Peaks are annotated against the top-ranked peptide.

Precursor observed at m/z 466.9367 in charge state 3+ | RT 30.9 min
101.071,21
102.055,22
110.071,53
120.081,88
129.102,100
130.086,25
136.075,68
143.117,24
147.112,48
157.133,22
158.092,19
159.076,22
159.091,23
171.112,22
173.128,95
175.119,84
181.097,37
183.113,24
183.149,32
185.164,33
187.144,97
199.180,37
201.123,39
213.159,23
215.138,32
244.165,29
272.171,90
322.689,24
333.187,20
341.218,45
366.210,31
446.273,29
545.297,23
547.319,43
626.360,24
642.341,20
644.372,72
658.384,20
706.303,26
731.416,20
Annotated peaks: [(175.119, "y1"), (333.187, "y3"), (446.273, "y4"), (547.319, "y5"), (644.372, "y6"), (322.689, "y6 2+"), (201.123, "b2"), (545.297, "b5"), (642.341, "b6"), (158.092, "y1-NH3"), (626.360, "y6-H2O"), (183.113, "b2-H2O"), (173.128, "a2")]
Proposed sequence: LSTKDPLPTIASR
Probability correct: 99%
Close rivals: none close
Molecular formula: C61H107N17O20 | Calculated monoisotopic mass: 1397.7878 Da | Intensity explained: 32% | From protein: Large ribosomal subunit protein mL37 (MRPL37, Q9BZE1) | Protein positions: 230-242 | Organism: Homo sapiens

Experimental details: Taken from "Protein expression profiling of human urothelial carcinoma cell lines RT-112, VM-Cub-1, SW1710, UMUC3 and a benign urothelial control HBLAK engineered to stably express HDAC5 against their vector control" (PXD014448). The material is from Homo sapiens. The study examines how stable lentiviral overexpression of HDAC5 changes the proteome of four urothelial carcinoma cell lines (RT112, VM-Cub-1, SW1710, UM-UC-3), each compared with its vector-only control. A benign immortalized urothelial cell line (HBLAK) with vector only was included as a non-cancerous reference. Conditions of this sample: strain: UM-UC-3; material: cultured cells; genotype: HDAC5 overexpression (lentiviral); health: urothelial carcinoma; medium: DMEM GlutaMAX with 10% fetal calf serum. The digesting enzyme was trypsin. How were the spectra acquired? On Q Exactive, using HCD.